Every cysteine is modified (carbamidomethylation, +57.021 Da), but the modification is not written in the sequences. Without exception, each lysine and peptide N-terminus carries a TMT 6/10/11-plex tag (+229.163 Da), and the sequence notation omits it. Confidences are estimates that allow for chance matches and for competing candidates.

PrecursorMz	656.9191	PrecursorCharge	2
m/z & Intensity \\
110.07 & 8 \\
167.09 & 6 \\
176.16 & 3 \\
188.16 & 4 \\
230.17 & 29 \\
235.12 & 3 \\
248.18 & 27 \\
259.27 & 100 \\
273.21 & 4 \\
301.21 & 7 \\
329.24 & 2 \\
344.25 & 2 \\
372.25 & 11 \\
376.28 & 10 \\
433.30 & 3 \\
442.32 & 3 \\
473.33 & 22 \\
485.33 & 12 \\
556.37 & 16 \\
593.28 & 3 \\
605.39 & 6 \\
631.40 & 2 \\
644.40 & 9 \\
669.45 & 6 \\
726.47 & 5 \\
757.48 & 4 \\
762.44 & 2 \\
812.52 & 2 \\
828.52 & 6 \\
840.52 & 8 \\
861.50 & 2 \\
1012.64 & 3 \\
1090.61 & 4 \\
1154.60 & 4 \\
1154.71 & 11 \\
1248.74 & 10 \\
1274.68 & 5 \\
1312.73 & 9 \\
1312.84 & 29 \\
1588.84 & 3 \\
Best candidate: AALAIGNPK - very high, 99%
Mods: only the fixed ones; Theoretical neutral mass: 1311.8280 Da; Explained intensity: 46%; Backbone bonds with an ion: 8 of 8; Source protein: Probable metallo-hydrolase YybB (yybB, P37502); Location: 53-61; Taxon: Bacillus subtilis; Residues whose order the peaks leave open: none
Explained peaks:
230.17 → tag ion
273.21 → a1
301.21 → b1
344.25 → a2
372.25 → b2
376.28 → y1
473.33 → y2
485.33 → b3
556.37 → b4
644.40 → y4
669.45 → b5
726.47 → b6
757.48 → y5
812.52 → a7
828.52 → y6
840.52 → b7
1012.64 → y8
1312.84 → precursor

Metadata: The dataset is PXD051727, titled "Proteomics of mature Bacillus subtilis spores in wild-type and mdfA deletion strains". The sample derives from Bacillus subtilis PY79. Sample conditions: strain: PY79; material: mature spores; extract: high pH reversed-phase peptide fraction; fraction: 7. The sample was digested using trypsin. Source instrument: Orbitrap Fusion.